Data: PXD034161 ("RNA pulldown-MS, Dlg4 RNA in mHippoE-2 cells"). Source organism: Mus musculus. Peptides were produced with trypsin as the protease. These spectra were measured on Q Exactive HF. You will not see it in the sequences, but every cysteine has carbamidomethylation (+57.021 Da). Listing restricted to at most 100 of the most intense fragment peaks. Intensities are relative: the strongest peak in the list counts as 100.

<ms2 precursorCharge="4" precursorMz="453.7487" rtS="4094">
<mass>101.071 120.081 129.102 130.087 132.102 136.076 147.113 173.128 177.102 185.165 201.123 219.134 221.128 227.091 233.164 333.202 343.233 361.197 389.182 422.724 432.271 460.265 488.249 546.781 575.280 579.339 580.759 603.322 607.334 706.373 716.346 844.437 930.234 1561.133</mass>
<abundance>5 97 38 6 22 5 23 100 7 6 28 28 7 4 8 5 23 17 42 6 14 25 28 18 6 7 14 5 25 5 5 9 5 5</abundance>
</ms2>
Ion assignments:
- y1, 147.113
- y3, 343.233
- y6, 716.346
- y7, 844.437
- y7^2, 422.724
- y9^2, 546.781
- y10^2, 603.322
- b3, 361.197
- b4, 460.265
- b5, 607.334
- y1-H2O, 129.102
- y1-NH3, 130.087
- a3, 333.202
- a4, 432.271
- a5, 579.339
- imm F, 120.081
ID: RGFVFITFKEEDPVK 0.99
Modified residues: none | Elemental formula: C86H130N20O23 | Mass error: +2.2 ppm | Bond coverage: 8 of 14 | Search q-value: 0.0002 | Source protein: Heterogeneous nuclear ribonucleoprotein A/B (Hnrnpab, Q99020) | Position in protein: 200-214 | Stretches of unproven order: R1-F3, T7-F8, E10-D12, P13-V14